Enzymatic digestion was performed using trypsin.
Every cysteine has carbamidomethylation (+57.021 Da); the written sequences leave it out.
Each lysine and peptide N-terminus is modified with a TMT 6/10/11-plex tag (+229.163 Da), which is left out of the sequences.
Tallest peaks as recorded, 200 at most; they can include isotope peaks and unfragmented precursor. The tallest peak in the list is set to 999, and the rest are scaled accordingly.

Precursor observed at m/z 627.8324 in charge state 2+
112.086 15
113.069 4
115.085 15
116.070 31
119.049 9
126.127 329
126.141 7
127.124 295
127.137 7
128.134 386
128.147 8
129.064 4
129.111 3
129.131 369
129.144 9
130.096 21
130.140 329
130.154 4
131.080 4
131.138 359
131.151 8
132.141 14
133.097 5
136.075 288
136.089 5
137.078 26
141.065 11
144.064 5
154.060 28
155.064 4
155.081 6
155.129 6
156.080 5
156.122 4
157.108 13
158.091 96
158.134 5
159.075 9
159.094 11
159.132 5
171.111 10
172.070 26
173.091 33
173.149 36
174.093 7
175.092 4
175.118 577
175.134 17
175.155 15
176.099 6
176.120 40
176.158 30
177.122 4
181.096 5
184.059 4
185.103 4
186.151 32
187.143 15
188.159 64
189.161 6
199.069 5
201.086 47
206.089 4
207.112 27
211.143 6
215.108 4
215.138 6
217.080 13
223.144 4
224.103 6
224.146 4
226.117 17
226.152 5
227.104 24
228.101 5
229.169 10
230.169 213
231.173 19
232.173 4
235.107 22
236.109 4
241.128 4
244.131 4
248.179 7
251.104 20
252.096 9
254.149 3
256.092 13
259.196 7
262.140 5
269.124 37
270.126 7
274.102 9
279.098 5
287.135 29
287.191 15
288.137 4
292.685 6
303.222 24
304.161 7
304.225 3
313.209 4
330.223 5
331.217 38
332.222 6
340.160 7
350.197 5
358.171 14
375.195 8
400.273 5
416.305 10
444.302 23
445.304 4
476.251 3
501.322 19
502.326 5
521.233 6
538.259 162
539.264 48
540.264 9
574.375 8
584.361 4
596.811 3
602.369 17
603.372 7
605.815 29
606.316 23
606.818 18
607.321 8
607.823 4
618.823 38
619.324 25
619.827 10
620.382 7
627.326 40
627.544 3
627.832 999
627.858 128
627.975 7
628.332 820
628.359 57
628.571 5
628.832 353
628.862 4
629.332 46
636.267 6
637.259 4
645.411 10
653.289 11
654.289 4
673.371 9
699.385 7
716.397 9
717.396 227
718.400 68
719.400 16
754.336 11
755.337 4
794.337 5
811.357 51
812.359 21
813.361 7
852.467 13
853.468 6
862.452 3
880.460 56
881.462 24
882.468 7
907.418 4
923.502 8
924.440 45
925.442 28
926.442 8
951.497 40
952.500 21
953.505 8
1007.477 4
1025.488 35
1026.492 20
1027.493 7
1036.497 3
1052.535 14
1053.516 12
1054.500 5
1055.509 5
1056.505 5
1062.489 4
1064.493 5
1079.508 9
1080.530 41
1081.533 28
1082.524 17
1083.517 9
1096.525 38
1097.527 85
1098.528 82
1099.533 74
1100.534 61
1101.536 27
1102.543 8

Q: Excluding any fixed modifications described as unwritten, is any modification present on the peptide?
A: No reportable modification.

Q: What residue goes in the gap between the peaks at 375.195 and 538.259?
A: The interval measures 163.064 and matches tyrosine (Y), residue mass 163.063.

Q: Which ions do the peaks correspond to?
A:
y(1): 175.118
y(2): 304.161
y(3): 375.195
y(4): 538.259
y(5): 653.289
y(6): 754.336
y(7): 811.357
y(8): 924.440
b(1): 331.217
b(2): 444.302
b(3): 501.322
b(4): 602.369
b(5): 717.396
b(6): 880.460
b(7): 951.497
b(8): 1080.530
y(1)-H2O: 157.108
y(1)-NH3: 158.091
y(2)-NH3: 287.135
y(3)-NH3: 358.171
y(4)-NH3: 521.233
y(5)-NH3: 636.267
y(7)-NH3: 794.337
y(8)-NH3: 907.418
b(4)-H2O: 584.361
b(5)-H2O: 699.385
b(6)-H2O: 862.452
a(1): 303.222
a(2): 416.305
a(4): 574.375
a(6): 852.467
a(7): 923.502
precursor-H2O++: 618.823
precursor++: 627.832
internal-GT-CO: 131.080
internal-GT-H2O: 141.065
internal-GT: 159.075
internal-LG: 171.111
internal-AE-CO: 173.091
internal-AE: 201.086
internal-YA-CO: 207.112
internal-TD: 217.080
internal-YA: 235.107
internal-DY-CO: 251.104
internal-GTD-H2O: 256.092
internal-GTD: 274.102
internal-DY: 279.098
immonium R-NH3: 112.086
immonium Y: 136.075
intact tag: 230.169
reporter: 126.127
reporter: 127.124
reporter: 127.137
reporter: 128.134
reporter: 129.131
reporter: 129.144
reporter: 130.140
reporter: 131.138
reporter: 131.151
reporter iso1: 132.141
immonium Y iso1: 137.078
y(1)-NH3 iso1: 159.094
internal-AE-CO iso1: 174.093
intact tag iso1: 231.173
internal-YA iso1: 236.109
y(2)-NH3 iso1: 288.137
a(1) iso1: 304.225
b(1) iso1: 332.222
b(2) iso1: 445.304
b(3) iso1: 502.326
y(4) iso1: 539.264
y(4) iso2: 540.264
b(4) iso1: 603.372
precursor-H2O++ iso1: 619.324
precursor-H2O++ iso2: 619.827
precursor++ iso1: 628.332
precursor++ iso2: 628.832
precursor++ iso3: 629.332
y(5) iso1: 654.289
b(5) iso1: 718.400
b(5) iso2: 719.400
y(6) iso1: 755.337
y(7) iso1: 812.359
y(7) iso2: 813.361
a(6) iso1: 853.468
b(6) iso1: 881.462
b(6) iso2: 882.468
y(8) iso1: 925.442
y(8) iso2: 926.442
b(7) iso1: 952.500
b(7) iso2: 953.505
b(8) iso1: 1081.533

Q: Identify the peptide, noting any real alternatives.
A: TLGTDYAER, 99%

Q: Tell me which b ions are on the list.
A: b1, b2, b3, b4, b5, b6, b7 and b8.

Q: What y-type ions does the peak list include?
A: y1, y2, y3, y4, y5, y6, y7 and y8.

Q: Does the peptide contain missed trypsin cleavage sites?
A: Zero missed sites.